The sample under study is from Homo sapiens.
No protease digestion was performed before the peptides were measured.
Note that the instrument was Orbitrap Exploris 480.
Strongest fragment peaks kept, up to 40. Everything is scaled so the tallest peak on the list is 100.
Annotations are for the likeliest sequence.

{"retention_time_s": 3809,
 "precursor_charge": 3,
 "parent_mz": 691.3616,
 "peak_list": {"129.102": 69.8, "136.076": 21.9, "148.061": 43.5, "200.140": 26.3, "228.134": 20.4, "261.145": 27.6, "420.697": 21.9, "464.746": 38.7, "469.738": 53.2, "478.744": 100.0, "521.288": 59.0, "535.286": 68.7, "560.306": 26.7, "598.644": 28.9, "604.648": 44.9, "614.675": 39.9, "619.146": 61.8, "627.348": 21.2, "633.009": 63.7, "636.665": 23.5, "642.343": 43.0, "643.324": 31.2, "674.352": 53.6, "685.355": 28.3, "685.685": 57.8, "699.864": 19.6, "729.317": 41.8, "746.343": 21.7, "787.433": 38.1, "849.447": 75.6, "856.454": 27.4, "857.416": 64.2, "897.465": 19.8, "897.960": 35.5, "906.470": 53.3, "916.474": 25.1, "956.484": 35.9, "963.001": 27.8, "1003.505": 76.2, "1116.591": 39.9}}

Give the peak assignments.
y1 at 148.06, y2 at 261.15, y5 at 560.31, y6 at 674.35, y7 at 787.43, y8 at 916.47, y9 at 1003.51, y10 at 1116.59, y16^3 at 614.68, b6 at 729.32, b7 at 857.42, b8 at 956.48, b8^2 at 478.74, b9^2 at 535.29, b11^2 at 643.32, b12^2 at 699.86, b15^2 at 849.45, b16^2 at 906.47, b17^2 at 963.00, b7-NH3^2 at 420.70, b8-H2O^2 at 469.74, b16-H2O^2 at 897.47, b16-NH3^2 at 897.96, prec-H2O^3 at 685.36, prec-NH3^3 at 685.69, int. LN-CO at 200.14, int. LN at 228.13

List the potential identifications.
DDDRLNKVISELNGKNIE
Certainty: 99%
Runners-up: n/a